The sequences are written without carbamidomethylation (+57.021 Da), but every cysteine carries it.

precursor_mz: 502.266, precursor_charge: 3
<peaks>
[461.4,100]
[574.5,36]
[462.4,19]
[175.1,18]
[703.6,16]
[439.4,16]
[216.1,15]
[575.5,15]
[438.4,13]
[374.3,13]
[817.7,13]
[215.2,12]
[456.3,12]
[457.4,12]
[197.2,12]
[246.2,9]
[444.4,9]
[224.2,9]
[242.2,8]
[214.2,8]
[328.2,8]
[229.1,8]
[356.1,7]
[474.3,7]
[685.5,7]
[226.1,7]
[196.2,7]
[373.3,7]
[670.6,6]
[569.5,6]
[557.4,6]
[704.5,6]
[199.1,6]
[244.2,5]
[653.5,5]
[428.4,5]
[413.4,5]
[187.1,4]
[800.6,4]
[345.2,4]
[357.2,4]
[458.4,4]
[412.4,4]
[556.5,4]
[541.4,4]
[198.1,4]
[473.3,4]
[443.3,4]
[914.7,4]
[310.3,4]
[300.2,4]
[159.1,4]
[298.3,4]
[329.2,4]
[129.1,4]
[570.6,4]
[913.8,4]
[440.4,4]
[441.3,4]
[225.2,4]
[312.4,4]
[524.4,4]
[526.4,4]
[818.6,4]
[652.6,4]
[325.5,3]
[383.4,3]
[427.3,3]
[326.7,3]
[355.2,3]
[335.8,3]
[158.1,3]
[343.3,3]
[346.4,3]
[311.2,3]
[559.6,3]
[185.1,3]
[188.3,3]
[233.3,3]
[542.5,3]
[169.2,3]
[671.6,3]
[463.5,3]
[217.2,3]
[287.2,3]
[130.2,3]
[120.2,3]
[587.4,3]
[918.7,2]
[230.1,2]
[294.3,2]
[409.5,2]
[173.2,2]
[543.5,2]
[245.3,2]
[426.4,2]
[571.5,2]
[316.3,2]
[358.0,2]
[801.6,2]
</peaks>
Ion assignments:
mz,ion
175.1,y1
246.2,y2
374.3,y3
461.4,y4
574.5,y5
703.6,y6
817.7,y7
242.2,b2
373.3,b3
474.3,b4
587.4,b5
444.4,y4-NH3
224.2,b2-H2O
456.3,b4-H2O
462.4,y4 iso1
575.5,y5 iso1
704.5,y6 iso1
818.6,y7 iso1
Sequence: QLMTLTNELSQAR, very high
Modifications: none; Elemental formula: C62H109N19O22S; Monoisotopic mass: 1503.7715 Da; Backbone bonds with an ion: 11 of 12; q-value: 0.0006; Measured neutral mass: 1503.776 Da

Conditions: The analysed material came from Sus scrofa domesticus. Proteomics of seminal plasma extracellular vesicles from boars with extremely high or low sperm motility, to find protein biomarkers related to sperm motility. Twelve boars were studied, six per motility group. Extracellular vesicles isolated from seminal plasma by differential ultracentrifugation and 0.22 µm filtration; lysed in 8 M urea, reduced, alkylated, trypsin-digested by FASP; C18 nano-LC with 12-step separation on Orbitrap Fusion, data-dependent MS/MS. Proteolysis: trypsin. Tandem mass spectra were obtained on Orbitrap Fusion by means of HCD fragmentation. Low-resolution MS/MS; allow 0.5 m/z on fragment masses.